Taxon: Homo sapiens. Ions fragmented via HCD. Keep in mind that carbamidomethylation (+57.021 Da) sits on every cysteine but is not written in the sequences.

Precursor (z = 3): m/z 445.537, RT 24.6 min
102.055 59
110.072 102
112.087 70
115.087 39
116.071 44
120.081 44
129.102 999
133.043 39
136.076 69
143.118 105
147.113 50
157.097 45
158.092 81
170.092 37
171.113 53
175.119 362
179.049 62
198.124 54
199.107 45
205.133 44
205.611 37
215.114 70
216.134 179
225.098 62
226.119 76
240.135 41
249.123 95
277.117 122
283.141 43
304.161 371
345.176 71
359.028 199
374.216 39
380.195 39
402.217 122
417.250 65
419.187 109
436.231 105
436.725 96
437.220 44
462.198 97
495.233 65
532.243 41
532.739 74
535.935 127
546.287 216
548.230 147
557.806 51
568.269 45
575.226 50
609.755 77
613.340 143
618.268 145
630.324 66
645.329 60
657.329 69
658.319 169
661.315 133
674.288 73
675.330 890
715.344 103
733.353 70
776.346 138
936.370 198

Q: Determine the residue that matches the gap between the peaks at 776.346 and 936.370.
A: The residue matching the gap of 160.024 is cysteine (C) with carbamidomethylation, residue mass 160.031.

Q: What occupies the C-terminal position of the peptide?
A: R = arginine.

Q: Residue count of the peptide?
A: Residue count: 11.

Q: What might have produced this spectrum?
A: VGNKCDLEDER - firm

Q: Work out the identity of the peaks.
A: 102.055 -> immonium E, 112.087 -> immonium R-17, 129.102 -> a2, 133.043 -> immonium C(cam), 157.097 -> b2, 158.092 -> y1-17, 175.119 -> y1, 304.161 -> y2, 419.187 -> y3, 532.739 -> y8^2, 548.230 -> y4, 609.755 -> y10-17^2, 618.268 -> y10^2, 661.315 -> y5, 674.288 -> b6, 776.346 -> y6, 936.370 -> y7

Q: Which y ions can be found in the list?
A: y1, y2, y3, y4, y5, y6, y7, y8 and y10.

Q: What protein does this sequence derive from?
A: Ras-related protein Rap-1A (RAP1A, P62834), residues 114 to 124; number of other genes with the same peptide: 3.

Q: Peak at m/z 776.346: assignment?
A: m/z 776.346 represents y6, namely the last 6 residues (DLEDER), charge 1+.